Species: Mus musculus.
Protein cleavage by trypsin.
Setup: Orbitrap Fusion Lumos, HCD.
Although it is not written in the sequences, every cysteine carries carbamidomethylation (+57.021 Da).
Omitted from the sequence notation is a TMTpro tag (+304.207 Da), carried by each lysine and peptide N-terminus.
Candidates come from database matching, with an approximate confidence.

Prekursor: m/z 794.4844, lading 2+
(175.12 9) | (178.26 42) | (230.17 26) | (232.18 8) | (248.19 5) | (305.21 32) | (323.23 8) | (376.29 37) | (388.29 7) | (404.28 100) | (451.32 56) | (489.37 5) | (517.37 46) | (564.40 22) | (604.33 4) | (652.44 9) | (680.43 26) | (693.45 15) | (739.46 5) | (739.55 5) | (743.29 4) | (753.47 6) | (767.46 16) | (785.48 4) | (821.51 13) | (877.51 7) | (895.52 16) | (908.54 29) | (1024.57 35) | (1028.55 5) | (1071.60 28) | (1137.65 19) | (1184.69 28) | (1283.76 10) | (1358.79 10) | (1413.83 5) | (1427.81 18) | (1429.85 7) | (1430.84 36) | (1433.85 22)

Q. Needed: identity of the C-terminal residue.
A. Lysine, i.e. K.

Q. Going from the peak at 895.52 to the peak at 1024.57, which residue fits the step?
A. A residue mass of 129.04, that of glutamate (E), matches the observed gap of 129.05.

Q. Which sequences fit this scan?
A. VIYSQELK [99%]

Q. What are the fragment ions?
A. [(305.21, "intact tag"), (376.29, "a1+"), (404.28, "b1+"), (451.32, "y1+"), (489.37, "a2+"), (517.37, "b2+"), (564.40, "y2+"), (652.44, "a3+"), (680.43, "b3+"), (693.45, "y3+"), (739.46, "a4+"), (767.46, "b4+"), (785.48, "parent-H2O++"), (821.51, "y4+"), (877.51, "b5-H2O+"), (895.52, "b5+"), (908.54, "y5+"), (1024.57, "b6+"), (1071.60, "y6+"), (1137.65, "b7+"), (1184.69, "y7+")]

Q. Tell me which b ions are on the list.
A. b1, b2, b3, b4, b5, b6 and b7.

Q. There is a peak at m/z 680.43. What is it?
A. At m/z 680.43 the ion is b3+, which denotes the first 3 residues (VIY), charge 1+.

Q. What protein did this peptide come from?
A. F-box only protein 40 (Fbxo40, P62932), residues 536 to 543.

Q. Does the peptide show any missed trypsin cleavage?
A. There are none.